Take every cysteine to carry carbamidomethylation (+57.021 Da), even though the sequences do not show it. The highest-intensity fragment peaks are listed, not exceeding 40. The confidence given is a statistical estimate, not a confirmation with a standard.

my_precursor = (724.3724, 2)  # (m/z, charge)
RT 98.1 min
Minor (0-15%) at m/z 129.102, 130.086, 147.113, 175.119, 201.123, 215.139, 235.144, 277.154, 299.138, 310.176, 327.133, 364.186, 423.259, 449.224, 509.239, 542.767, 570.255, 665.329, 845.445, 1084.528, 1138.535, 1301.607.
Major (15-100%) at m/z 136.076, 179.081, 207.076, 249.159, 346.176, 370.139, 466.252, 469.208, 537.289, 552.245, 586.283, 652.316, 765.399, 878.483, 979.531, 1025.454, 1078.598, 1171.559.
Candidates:
* (carb)-YYVTIIDAPGHR | 0.90
Elemental formula: C66H98N18O19
Mass error: +3.2 ppm
Share of listed intensity explained: 77%
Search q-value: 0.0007
Residues the ladder does not order: P9-H11
Annotated peaks: y1 = 175.119; y4 = 466.252; y5 = 537.289; y6 = 652.316; y7 = 765.399; y8 = 878.483; y9 = 979.531; y10 = 1078.598; b1 = 207.076; b2 = 370.139; b3 = 469.208; b4 = 570.255; y4-NH3 = 449.224; b4-H2O = 552.245; b5-H2O = 665.329; a1 = 179.081; int. VT = 201.123; int. TI = 215.139; int. YVT-H2O = 346.176; int. YVT = 364.186; immonium Y = 136.076

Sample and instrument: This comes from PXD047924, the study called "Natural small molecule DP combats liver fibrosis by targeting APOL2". The sample was prepared from Homo sapiens. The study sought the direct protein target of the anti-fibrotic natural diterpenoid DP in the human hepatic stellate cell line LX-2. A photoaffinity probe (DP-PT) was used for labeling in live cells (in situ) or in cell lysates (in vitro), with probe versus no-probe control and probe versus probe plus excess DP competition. Experimental condition: strain: LX-2; material: hepatic stellate cells (live-cell labeling); comparison: 10 µM DP-PT probe versus no-probe control. The digest was prepared with trypsin. Instrument used: Q Exactive. Fragmentation used: HCD.